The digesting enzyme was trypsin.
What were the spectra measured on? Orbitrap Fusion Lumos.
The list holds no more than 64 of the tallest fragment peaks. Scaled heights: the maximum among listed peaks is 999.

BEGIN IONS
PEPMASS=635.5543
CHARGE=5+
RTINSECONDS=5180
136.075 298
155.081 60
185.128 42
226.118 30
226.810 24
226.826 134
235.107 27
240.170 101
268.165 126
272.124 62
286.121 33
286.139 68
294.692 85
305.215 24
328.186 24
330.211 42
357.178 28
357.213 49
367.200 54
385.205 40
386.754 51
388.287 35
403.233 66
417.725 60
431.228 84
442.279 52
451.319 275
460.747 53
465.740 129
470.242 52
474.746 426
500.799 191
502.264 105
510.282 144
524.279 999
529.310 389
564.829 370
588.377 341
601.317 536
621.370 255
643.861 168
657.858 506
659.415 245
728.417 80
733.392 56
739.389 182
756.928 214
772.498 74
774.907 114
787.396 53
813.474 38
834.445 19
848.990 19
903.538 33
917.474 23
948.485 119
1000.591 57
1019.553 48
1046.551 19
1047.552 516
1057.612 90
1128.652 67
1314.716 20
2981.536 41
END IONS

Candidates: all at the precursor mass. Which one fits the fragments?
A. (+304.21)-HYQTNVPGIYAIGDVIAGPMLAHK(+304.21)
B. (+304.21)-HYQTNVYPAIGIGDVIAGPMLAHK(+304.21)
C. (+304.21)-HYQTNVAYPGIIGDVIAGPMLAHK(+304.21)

A, sequence (+304.21)-HYQTNVPGIYAIGDVIAGPMLAHK(+304.21). How many b and y ions does each candidate match? 33 for A, 29 for B and 29 for C.

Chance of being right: 0.99
Fragment ions:
m/z 451.319: y1
m/z 588.377: y2
m/z 294.692: y2++
m/z 659.415: y3
m/z 330.211: y3++
m/z 772.498: y4
m/z 386.754: y4++
m/z 903.538: y5
m/z 1000.591: y6
m/z 500.799: y6++
m/z 1057.612: y7
m/z 529.310: y7++
m/z 1128.652: y8
m/z 564.829: y8++
m/z 621.370: y9++
m/z 728.417: y11++
m/z 756.928: y12++
m/z 813.474: y13++
m/z 848.990: y14++
m/z 733.392: b3
m/z 367.200: b3++
m/z 834.445: b4
m/z 417.725: b4++
m/z 948.485: b5
m/z 474.746: b5++
m/z 1047.552: b6
m/z 524.279: b6++
m/z 601.317: b8++
m/z 1314.716: b9
m/z 657.858: b9++
m/z 739.389: b10++
m/z 774.907: b11++
m/z 917.474: b14++
m/z 465.740: b5-H2O++
m/z 1019.553: a6
m/z 155.081: internal-PG
m/z 185.128: internal-AI
m/z 226.118: internal-AGP
m/z 235.107: internal-YA
m/z 268.165: internal-PGI
m/z 272.124: internal-GDV
m/z 286.121: internal-GPM
m/z 286.139: internal-IGD
m/z 328.186: internal-DVI
m/z 357.178: internal-AIGD
m/z 385.205: internal-IGDV
m/z 431.228: internal-PGIY
m/z 502.264: internal-PGIYA
m/z 136.075: imm(Y)
m/z 305.215: cleaved tag